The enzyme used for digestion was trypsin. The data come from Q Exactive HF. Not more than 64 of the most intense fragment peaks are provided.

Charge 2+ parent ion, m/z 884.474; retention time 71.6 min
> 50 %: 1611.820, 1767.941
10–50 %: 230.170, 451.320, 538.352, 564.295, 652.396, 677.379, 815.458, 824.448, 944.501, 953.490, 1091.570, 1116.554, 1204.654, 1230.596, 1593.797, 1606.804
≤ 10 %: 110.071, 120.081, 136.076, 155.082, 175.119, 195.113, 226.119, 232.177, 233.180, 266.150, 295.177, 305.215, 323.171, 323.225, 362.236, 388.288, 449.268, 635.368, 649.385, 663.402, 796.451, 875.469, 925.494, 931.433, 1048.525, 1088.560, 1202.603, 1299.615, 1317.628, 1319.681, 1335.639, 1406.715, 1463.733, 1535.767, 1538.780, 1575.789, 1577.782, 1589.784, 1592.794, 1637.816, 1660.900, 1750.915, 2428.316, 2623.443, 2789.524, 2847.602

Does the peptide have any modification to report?
Yes. Reportable: a TMTpro tag on the N-terminus and a TMTpro tag on K10.

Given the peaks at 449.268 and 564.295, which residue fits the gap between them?
The spacing of 115.027 matches aspartate (D), whose residue mass is 115.027.

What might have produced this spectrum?
(tmtpro)-GSDIFEYNSK(tmtpro) 99%

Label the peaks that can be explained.
120.081 is Imm-F, 136.076 is Imm-Y, 305.215 is intact tag, 362.236 is b1, 449.268 is b2, 451.320 is y1, 538.352 is y2, 564.295 is b3, 635.368 is y3-NH3, 649.385 is a4, 652.396 is y3, 677.379 is b4, 796.451 is a5, 815.458 is y4, 824.448 is b5, 875.469 is precursor-H2O 2+, 925.494 is a6, 944.501 is y5, 953.490 is b6, 1088.560 is a7, 1091.570 is y6, 1116.554 is b7, 1202.603 is a8, 1204.654 is y7, 1230.596 is b8, 1299.615 is b9-H2O, 1317.628 is b9, 1319.681 is y8, 1406.715 is y9, 1767.941 is precursor

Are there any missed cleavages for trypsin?
It has none.

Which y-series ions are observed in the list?
y1, y2, y3, y4, y5, y6, y7, y8 and y9.